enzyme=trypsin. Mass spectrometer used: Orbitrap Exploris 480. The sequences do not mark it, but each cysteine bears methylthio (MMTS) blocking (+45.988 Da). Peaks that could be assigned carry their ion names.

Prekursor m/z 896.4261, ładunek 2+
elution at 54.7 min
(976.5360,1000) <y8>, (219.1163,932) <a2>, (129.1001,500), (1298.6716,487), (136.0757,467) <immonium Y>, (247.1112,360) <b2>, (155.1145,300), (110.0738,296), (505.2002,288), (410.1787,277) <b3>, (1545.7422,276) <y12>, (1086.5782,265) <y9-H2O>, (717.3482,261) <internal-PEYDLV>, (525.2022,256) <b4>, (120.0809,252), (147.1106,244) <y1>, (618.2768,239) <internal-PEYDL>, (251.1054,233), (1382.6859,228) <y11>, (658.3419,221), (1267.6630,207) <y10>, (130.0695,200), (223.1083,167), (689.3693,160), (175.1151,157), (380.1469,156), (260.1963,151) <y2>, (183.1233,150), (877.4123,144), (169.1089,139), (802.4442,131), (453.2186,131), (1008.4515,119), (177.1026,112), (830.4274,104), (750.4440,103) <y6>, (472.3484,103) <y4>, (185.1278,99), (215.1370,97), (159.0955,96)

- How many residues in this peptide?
  14 amino acid residues.

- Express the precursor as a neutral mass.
  Subtract 1.00728 from the m/z and multiply the result by 2: 1790.838 Da.

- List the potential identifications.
  #1 M[Oxidation]VYDYQPEYDLVLK	high, 99%

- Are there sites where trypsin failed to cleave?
  No, none.